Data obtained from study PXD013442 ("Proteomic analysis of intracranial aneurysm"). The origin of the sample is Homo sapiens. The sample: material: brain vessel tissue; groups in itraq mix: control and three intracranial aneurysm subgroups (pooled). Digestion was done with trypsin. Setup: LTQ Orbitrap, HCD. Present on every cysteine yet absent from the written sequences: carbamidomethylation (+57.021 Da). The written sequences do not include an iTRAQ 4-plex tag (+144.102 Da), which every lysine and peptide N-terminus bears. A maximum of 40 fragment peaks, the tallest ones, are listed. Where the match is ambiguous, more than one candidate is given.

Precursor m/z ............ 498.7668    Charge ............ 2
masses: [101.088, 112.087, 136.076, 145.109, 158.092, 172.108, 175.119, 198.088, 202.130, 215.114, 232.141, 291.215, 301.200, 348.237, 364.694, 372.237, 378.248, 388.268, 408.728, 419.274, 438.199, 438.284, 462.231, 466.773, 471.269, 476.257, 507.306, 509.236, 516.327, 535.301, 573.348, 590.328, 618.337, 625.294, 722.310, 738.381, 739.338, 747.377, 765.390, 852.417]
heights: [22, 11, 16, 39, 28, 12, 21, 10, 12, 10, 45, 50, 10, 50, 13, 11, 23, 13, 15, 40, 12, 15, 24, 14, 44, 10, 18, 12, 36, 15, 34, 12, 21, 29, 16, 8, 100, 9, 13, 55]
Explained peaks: y(1) +R (175.119); y(2) +G (232.141); y(4) +TE (462.231); y(5) +Y (625.294); y(6) +N (739.338); b(2) +IN (372.237); b(3) +Y (535.301); b(5) +TE (765.390); y(1)-NH3 (158.092); y(2)-NH3 (215.114); y(6)-NH3 (722.310); b(4)-H2O (618.337); b(5)-H2O (747.377); a(3) (507.306); imm. R-NH3 (112.087); imm. Y (136.076); intact tag (145.109)
Rank 1: INYTEGR [0.99]
Modified residues: only the fixed ones | Molecular formula: C40[13C]3H69N12[15N]O14 | Calculated monoisotopic mass: 995.5158 Da | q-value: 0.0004 | Protein: Glucose-6-phosphate isomerase (GPI, P06744) | Location: 90-96 | Taxon: Homo sapiens | Precursor neutral mass: 995.519 Da | Order not shown by the fragments: T4-E5